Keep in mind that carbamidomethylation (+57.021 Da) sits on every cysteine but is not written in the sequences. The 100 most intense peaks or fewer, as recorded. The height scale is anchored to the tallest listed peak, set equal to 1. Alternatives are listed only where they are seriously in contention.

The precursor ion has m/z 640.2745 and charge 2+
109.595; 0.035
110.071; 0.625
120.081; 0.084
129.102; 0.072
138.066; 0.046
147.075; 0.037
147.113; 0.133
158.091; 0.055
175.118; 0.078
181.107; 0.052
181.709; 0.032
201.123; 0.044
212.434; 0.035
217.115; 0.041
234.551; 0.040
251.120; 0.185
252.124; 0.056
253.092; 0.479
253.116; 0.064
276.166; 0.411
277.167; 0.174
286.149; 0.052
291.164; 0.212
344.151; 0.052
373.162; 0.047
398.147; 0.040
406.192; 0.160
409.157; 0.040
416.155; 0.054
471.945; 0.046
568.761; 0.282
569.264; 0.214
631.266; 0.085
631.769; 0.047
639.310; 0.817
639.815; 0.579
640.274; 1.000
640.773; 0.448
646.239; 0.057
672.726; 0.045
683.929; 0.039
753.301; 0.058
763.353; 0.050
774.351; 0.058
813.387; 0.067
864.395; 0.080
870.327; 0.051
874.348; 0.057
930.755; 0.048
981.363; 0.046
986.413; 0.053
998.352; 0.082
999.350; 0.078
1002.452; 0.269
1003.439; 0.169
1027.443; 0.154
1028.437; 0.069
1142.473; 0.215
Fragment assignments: 110.07: imm(H) | 129.10: y1-H2O | 147.11: y1 | 217.12: y2-NH3 | 253.09: b2 | 291.16: y3 | 398.15: b3-H2O | 406.19: y4 | 416.16: b3 | 631.27: precursor-H2O^2 | 631.77: precursor-H2O^2 13C | 640.27: precursor^2 | 640.77: precursor^2 13C | 646.24: b5 | 763.35: y7 | 864.40: y8 | 874.35: b7 | 1027.44: y9 | 1142.47: y10
Matches:
* HDYTEIDDGSK [99%]
Modified residues: none | Calculated mass: 1278.5364 Da | Precursor mass error: -1.5 ppm | From protein: Lysine-specific demethylase 7A (KDM7A, Q6ZMT4) | Residues: 103-113 | Residues whose order the peaks leave open: I6-D7, G9-S10

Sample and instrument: Biological source: Homo sapiens. Sample details: material: colorectal tissue, microdissected cells (FFPE); clinical group: cancer. The enzyme used for digestion was trypsin. Ions fragmented via HCD.